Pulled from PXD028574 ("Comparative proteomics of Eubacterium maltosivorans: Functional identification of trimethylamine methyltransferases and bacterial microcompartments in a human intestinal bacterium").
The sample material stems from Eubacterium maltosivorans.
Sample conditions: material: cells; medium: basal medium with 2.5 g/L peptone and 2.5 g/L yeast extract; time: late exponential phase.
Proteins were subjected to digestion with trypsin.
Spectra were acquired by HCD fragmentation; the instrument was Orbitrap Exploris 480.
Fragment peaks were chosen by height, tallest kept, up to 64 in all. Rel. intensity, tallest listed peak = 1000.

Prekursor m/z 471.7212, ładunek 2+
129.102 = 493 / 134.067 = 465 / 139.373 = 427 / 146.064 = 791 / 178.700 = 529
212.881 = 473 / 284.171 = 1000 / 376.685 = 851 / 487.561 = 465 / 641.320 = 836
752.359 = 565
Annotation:
| m/z | ion |
|---|---|
| 284.17 | y2 |
| 641.32 | y5 |
| 129.10 | y1-H2O |
| 752.36 | y6-NH3 |
| 376.69 | y6-NH3 2+ |
| 146.06 | a1 |
Candidates:
- [Acetyl]-MQELDHK (prob. 90%)
Molecular formula: C39H63N11O14S
Theoretical neutral mass: 941.4277 Da
Mass error: +0.2 ppm
Share of listed intensity explained: 66%
Bond coverage: 2 of 6
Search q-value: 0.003
Order not fixed by the main ion series: M1-Q2, E3-D5, H6-K7